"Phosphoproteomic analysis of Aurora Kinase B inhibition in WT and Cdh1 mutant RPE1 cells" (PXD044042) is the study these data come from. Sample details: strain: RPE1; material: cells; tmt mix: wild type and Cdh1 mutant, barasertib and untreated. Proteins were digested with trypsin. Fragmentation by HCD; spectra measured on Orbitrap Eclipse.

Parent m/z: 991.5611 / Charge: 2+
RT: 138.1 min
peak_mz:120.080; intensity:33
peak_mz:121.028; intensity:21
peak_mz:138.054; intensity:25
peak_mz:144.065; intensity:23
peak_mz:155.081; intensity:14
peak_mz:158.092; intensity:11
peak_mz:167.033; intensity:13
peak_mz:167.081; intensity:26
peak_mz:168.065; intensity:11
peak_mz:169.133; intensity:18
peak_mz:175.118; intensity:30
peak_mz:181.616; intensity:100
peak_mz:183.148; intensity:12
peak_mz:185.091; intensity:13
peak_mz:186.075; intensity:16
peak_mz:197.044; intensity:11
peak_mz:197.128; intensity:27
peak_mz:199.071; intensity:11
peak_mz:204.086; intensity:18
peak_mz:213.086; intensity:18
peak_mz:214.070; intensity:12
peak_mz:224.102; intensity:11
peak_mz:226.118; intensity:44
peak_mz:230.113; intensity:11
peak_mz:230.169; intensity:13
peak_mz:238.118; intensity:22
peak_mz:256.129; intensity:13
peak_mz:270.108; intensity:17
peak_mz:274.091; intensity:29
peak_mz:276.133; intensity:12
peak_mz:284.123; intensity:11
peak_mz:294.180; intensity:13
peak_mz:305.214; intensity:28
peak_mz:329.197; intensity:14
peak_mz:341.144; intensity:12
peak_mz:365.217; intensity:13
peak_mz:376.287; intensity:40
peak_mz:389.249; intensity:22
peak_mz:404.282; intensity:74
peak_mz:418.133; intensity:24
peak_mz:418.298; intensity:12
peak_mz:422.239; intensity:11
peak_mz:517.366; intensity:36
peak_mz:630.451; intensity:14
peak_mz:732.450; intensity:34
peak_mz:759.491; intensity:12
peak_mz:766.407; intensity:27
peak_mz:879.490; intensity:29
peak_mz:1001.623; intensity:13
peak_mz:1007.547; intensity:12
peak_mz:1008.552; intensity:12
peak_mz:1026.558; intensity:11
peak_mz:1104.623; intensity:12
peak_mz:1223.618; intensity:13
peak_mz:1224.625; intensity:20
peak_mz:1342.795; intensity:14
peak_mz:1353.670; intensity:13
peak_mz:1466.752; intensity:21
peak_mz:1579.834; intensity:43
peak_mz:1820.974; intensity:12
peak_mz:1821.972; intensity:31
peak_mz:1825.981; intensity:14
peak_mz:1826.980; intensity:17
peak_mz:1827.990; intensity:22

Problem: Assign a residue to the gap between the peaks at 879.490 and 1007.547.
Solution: The difference is 128.057, which corresponds to glutamine (Q), residue mass 128.059.

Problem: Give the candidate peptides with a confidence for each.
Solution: (+304.21)-VLLESEQFLTELTR (prob. 0.99)

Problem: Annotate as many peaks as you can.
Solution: 175.118 y_1 +R, 389.249 y_3 +LT, 879.490 y_7, 1007.547 y_8 +Q, 1223.618 y_10 +SE, 404.282 b_1 +(+304.21)-V, 517.366 b_2 +L, 630.451 b_3 +L, 759.491 b_4 +E, 158.092 y_1-NH3, 376.287 a_1, 120.080 imm(F), 305.214 intact tag, 1008.552 y_8 isotope

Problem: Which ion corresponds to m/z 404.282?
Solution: What appears at m/z 404.282 is b_1, namely the first residue (V), charge 1+.

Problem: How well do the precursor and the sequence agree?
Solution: theoretical_mz=991.5601; error=+1.0 ppm.

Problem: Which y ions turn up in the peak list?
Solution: y1, y3, y7, y8 and y10.

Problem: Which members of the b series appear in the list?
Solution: b1, b2, b3 and b4.